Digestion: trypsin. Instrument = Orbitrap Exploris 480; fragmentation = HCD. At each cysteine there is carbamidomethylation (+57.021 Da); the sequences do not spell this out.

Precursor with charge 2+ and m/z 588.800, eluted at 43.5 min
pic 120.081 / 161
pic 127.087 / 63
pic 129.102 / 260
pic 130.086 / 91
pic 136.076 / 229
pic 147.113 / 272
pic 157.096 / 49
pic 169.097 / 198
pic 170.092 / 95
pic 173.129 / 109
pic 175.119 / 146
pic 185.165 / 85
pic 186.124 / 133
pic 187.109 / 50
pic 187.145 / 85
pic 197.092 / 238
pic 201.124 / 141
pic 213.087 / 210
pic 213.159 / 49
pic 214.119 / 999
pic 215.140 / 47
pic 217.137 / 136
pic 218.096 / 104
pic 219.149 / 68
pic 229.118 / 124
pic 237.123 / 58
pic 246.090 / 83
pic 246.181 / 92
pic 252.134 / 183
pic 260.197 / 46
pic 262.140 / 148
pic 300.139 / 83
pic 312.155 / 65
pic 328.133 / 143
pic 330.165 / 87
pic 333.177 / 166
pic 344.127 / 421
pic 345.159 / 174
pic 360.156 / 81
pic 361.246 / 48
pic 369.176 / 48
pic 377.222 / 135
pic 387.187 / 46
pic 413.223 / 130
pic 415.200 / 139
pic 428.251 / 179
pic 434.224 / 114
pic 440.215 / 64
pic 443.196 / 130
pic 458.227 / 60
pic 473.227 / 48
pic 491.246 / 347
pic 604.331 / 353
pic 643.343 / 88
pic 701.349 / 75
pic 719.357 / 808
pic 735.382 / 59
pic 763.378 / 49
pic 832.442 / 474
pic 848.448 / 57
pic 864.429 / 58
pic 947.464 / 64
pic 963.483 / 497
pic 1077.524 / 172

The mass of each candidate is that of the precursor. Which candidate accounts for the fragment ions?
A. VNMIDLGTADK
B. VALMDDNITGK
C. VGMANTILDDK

A = VNMIDLGTADK. The b and y ions that match come to 12 for A, 2 for B and 5 for C.

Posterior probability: 99%
Annotated peaks: 129.102 = y1-H2O | 130.086 = y1-NH3 | 147.113 = y1 | 186.124 = a2 | 197.092 = b2-NH3 | 201.124 = internal ID-CO | 214.119 = b2 | 218.096 = internal NM-CO | 229.118 = internal ID | 237.123 = y5-H2O^2+ | 246.090 = internal NM | 262.140 = y2 | 328.133 = b3-NH3 | 333.177 = y3 | 345.159 = b3 | 360.156 = internal MID | 387.187 = internal DLGT | 434.224 = y4 | 491.246 = y5 | 604.331 = y6 | 701.349 = y7-H2O | 719.357 = y7 | 832.442 = y8 | 963.483 = y9 | 1077.524 = y10